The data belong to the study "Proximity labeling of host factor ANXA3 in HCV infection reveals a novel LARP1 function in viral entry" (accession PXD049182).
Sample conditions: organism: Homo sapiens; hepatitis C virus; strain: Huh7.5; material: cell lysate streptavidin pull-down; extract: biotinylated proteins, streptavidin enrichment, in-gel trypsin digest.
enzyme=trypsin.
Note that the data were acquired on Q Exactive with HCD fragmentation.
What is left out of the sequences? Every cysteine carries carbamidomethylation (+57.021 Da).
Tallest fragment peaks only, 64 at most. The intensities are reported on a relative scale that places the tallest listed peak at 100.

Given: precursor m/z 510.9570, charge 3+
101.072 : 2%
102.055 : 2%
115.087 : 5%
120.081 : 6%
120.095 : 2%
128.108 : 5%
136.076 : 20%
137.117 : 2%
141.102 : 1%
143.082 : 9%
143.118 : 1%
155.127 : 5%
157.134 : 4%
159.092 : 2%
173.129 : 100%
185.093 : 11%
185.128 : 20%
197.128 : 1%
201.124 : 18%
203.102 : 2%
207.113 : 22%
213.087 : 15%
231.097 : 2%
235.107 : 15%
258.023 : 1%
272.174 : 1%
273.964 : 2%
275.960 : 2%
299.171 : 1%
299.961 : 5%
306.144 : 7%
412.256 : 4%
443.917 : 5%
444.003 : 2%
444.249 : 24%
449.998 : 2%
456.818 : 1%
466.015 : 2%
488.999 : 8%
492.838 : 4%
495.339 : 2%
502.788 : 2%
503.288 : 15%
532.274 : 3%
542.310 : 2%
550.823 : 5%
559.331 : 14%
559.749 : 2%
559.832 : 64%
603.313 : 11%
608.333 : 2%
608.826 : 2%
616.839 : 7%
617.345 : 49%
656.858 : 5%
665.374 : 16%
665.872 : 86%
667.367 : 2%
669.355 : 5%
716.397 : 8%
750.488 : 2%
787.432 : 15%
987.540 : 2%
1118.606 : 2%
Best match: SLPDLGLR(+10.01)QENIR(+10.01)
Confidence in the match: high
Calculated mass: 1529.8429 Da; Error: +4.1 ppm; Bond coverage: 7 of 12; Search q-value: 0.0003; Protein match: Pyruvate carboxylase, mitochondrial (PC, P11498); Measured neutral mass: 1529.849 Da; Stretches of unproven order: S1-L2, G6-R8, Q9-E10, N11-I12
Marked peaks: 173.129: a2+; 665.872: y11++; 559.832: y9++; 617.345: y10++; 444.249: y11+++; 185.128: y1+; 201.124: b2+; 503.288: y8++; 213.087: internal-PD; 185.093: internal-PD-CO; 669.355: y5+; 550.823: y9-H2O++; 412.256: y3+; 102.055: imm(E); 608.826: y10-NH3++; 101.072: imm(Q)